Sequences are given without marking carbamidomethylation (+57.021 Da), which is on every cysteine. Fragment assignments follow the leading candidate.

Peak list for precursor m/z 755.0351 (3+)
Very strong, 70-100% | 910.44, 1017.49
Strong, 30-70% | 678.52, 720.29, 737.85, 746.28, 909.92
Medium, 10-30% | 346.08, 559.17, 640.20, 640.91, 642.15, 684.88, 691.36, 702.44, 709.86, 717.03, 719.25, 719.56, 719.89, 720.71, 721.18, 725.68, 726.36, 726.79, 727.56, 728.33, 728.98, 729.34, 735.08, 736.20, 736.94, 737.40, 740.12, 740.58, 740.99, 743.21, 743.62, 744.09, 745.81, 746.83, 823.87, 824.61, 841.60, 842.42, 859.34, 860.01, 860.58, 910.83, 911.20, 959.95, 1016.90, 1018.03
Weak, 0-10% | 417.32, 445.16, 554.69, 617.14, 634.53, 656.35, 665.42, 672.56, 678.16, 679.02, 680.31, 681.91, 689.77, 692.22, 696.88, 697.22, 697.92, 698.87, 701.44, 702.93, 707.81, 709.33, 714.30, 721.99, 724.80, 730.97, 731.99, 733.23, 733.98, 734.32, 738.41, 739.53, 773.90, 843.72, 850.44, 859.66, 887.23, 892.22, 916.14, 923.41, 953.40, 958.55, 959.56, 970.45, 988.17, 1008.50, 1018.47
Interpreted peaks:
b3: 346.08
b4: 445.16
b6: 617.14
y17+++: 678.52
y5: 726.36
y13++: 823.87
y6: 841.60
y14++: 859.34
y15++: 910.44
y16++: 959.56
y7: 970.45
b10 or y17++: 1017.49
Best match: TEDVTATKGNEFEDYFLKR
Probability correct: 99%
Chemical formula: C100H151N25O35
Observed mass: 2262.083 Da
Stretches of unproven order: T1-E2, T7-F12, Y15-R19

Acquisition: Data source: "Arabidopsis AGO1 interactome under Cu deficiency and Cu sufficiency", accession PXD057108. The sample originates from Arabidopsis thaliana. The sample: strain: Col-0; material: seedlings; time: 12 days growth; extract: Strep-Tactin affinity purification of TST-AGO1 complexes. For digestion, trypsin was used. Acquired on Orbitrap Fusion with CID. Fragment tolerance: 0.5 m/z.